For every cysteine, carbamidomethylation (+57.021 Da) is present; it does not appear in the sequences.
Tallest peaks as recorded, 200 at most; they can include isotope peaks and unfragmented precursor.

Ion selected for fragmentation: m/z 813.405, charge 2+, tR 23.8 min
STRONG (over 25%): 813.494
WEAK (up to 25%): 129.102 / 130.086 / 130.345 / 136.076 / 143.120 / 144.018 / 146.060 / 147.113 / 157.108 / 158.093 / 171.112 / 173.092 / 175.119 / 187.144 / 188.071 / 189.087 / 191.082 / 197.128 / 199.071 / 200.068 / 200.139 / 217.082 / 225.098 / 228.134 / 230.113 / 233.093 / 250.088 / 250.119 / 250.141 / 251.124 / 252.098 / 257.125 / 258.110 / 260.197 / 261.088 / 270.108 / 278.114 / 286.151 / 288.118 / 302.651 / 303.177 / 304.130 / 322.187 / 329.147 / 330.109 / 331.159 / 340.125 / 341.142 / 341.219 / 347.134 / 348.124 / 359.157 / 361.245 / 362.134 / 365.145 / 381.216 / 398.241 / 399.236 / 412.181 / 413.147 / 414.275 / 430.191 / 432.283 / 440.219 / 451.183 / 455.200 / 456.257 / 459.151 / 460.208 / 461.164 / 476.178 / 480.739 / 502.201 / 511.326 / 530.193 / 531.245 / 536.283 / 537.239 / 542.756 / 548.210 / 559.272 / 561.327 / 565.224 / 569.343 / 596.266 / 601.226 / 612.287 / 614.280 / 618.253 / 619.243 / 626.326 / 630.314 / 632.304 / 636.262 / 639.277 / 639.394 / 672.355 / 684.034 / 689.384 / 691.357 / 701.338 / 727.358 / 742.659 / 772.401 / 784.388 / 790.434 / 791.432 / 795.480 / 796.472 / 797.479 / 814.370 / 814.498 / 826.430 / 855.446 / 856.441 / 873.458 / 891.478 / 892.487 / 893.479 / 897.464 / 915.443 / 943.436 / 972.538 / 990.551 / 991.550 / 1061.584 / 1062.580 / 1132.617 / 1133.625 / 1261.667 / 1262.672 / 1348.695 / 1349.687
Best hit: NYSEAAVTTQEATIK - 0.99
Calculated mass: 1624.7944 Da
Intensity explained: 39%
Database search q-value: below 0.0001
Ion assignments:
mz,ion
129.10,y1-H2O
130.09,y1-NH3
136.08,Y immonium
143.12,int AV-CO
147.11,y1
171.11,int AV
173.09,int AT
189.09,int SE-CO
199.07,int SE-H2O
217.08,int SE
230.11,int TQ
250.12,a2
251.12,a2 isotope
258.11,int QE
260.20,y2
261.09,b2-NH3
270.11,int SEA-H2O
278.11,b2
288.12,int SEA
329.15,int QEA
331.16,int TTQ
347.13,b3-H2O
348.12,b3-NH3
359.16,int TQE
361.25,y3
365.15,b3
414.28,y4-H2O
430.19,int TQEA
432.28,y4
451.18,int YSEA
476.18,b4-H2O
561.33,y5
565.22,b5
618.25,b6-H2O
619.24,b6-NH3
636.26,b6
672.36,y6-NH3
689.38,y6
790.43,y7
791.43,y7 isotope
891.48,y8
892.49,y8 isotope
972.54,y9-H2O
990.55,y9
991.55,y9 isotope
1061.58,y10
1062.58,y10 isotope
1132.62,y11
1133.63,y11 isotope
1261.67,y12
1262.67,y12 isotope
1348.70,y13
1349.69,y13 isotope

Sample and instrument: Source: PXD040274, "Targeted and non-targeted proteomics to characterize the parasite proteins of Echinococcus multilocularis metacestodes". Organism: Echinococcus multilocularis. The sample: material: metacestode vesicle tissue; method: nanoLC C18, Q Exactive, data-dependent label-free. The peptides result from digestion with trypsin. These are HCD spectra.